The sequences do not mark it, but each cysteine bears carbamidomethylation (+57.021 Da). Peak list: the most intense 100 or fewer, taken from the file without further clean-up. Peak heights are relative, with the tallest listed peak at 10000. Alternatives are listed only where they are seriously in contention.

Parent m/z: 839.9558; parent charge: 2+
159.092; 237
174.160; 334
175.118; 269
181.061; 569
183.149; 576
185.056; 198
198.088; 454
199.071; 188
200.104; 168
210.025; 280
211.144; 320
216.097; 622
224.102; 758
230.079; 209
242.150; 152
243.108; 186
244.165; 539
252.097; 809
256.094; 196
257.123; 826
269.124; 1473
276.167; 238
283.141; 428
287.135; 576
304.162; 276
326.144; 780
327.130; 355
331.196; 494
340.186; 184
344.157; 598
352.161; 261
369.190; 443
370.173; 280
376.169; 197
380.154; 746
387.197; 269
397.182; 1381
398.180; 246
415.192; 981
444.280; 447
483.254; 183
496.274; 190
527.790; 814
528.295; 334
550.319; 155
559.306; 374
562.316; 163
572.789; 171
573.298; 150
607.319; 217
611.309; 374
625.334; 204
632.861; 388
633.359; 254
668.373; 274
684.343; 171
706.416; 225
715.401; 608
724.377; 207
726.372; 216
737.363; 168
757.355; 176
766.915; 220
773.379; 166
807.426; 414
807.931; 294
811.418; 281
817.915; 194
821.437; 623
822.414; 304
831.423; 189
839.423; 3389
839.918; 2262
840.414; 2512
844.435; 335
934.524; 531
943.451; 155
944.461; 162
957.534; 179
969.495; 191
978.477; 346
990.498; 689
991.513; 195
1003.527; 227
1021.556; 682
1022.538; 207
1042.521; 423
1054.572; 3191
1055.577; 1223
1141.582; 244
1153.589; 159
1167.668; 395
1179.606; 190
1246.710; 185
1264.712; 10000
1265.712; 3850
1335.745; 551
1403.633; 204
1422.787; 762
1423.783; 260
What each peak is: [(183.15, "internal PL-CO"), (198.09, "internal QS-H2O"), (200.10, "internal AQ"), (211.14, "internal PL"), (216.10, "internal QS"), (244.17, "y2"), (257.12, "b3"), (269.12, "internal AQS-H2O"), (287.14, "internal AQS"), (326.14, "b4-H2O"), (327.13, "b4-NH3"), (331.20, "y3"), (340.19, "internal PLE"), (344.16, "b4"), (387.20, "a5"), (397.18, "b5-H2O"), (415.19, "b5"), (444.28, "y4"), (496.27, "internal PLEGV"), (527.79, "y10²⁺"), (528.30, "y10²⁺ iso1"), (550.32, "internal PLPLE"), (559.31, "y5"), (607.32, "b7-H2O"), (625.33, "b7"), (632.86, "y12²⁺"), (633.36, "y12²⁺ iso1"), (668.37, "y13²⁺"), (715.40, "y7"), (766.92, "y15-H2O²⁺"), (831.42, "parent-NH3²⁺"), (844.44, "y8"), (957.53, "y9"), (1003.53, "b11-H2O"), (1054.57, "y10"), (1055.58, "y10 iso1"), (1167.67, "y11"), (1246.71, "y12-H2O"), (1264.71, "y12"), (1265.71, "y12 iso1"), (1335.75, "y13"), (1422.79, "y14"), (1423.78, "y14 iso1")]
Best candidate: GAQSAPLPLEGVDISPK (firm)
PTMs: none; Monoisotopic mass: 1677.8938 Da; Mass error: +2.0 ppm; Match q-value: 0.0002; Neutral mass: 1677.897 Da; Peptide ends: one end was not made by the enzyme; Stretches of unproven order: G1-Q3, G11-V12, P16-K17

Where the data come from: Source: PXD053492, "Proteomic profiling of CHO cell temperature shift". The sample analysed here came from Cricetulus griseus. The sample: strain: CHO-K1 (monoclonal antibody producing); material: cells; medium: SFM-II; treatment: temperature shift to 31 °C. Proteins were cut into peptides with trypsin. Data were collected with HCD fragmentation on Orbitrap Eclipse.